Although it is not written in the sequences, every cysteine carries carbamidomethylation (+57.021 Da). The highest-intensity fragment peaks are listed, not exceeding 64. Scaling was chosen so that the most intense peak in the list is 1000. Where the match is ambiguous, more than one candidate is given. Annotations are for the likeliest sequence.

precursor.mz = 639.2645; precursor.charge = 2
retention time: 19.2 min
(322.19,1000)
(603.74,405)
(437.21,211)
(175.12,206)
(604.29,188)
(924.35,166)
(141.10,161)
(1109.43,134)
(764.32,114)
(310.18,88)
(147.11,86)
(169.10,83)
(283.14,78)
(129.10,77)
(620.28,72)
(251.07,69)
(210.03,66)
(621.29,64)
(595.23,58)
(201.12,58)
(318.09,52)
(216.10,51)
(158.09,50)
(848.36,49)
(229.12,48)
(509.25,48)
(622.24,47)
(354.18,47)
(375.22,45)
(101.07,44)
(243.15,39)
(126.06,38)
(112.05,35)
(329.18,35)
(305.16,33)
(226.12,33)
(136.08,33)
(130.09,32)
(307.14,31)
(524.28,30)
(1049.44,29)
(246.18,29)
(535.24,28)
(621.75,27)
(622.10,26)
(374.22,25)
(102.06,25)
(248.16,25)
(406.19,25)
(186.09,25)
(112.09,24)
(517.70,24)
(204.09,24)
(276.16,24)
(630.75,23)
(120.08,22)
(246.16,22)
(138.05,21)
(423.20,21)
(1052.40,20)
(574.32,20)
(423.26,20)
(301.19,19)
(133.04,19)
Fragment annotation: imm(Q) at 101.07; imm(R-NH3) at 112.09; imm(C(cam)) at 133.04; a(2) at 141.10; y(1)-NH3 at 158.09; b(2) at 169.10; y(1) at 175.12; b(3) at 226.12; y(2) at 246.16; int(PGQ) at 283.14; b(4) at 354.18; y(3) at 406.19; y(8)-H2O++ at 517.70; y(10)-NH3++ at 595.23; y(10)++ at 603.74; y(5) at 604.29; precursor-NH3++ at 630.75; y(6) at 764.32; y(7) at 924.35; y(8) at 1052.40; y(9) at 1109.43
Ranking: {"APGQCCPTCAR": 0.99}
Modifications: only the fixed ones; Chemical formula: C48H80N18O17S3; Theoretical neutral mass: 1276.5111 Da; Bond coverage: 9 of 10; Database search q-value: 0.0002; Neutral mass: 1276.514 Da; Stretches of unproven order: P7-T8

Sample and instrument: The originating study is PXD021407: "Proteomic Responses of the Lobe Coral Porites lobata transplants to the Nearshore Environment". In terms of species, the sample is from Porites lobata. The sample: material: coral fragment; extract: host S9 post-mitochondrial protein fraction, tryptic digest. Digestion of the proteins employed trypsin. Acquisition: HCD on Q Exactive.